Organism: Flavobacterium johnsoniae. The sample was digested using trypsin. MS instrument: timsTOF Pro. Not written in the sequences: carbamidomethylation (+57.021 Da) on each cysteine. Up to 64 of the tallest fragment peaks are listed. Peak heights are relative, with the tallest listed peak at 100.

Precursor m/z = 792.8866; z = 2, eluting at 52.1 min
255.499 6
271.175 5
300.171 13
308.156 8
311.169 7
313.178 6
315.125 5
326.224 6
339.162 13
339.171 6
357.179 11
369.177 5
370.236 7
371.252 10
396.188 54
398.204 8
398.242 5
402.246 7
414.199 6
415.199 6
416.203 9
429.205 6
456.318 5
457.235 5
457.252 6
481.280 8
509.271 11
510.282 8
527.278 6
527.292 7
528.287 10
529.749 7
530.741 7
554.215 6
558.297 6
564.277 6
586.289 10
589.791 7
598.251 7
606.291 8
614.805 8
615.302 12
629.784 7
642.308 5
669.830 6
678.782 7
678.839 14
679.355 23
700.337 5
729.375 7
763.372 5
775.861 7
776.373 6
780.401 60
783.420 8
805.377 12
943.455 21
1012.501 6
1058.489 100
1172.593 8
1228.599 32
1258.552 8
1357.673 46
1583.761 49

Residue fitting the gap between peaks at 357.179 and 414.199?
A gap of 57.020 fits glycine (G), residue mass 57.021.

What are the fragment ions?
mz,ion
271.175,y2-NH3
339.162,b4-H2O
357.179,b4
396.188,b5-H2O
402.246,y3
414.199,b5
509.271,b6-H2O
527.278,b6
529.749,y8++
586.289,y9++
606.291,y10-NH3++
614.805,y10++
615.302,y10++ iso1
642.308,b7
669.830,y12-H2O++
678.839,y12++
679.355,y5
763.372,y6-NH3
780.401,y6
805.377,b8
943.455,y7
1058.489,y8
1228.599,y10

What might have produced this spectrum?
{"EVGAGLN[Deamidated]YTYNNLR": "almost certain"}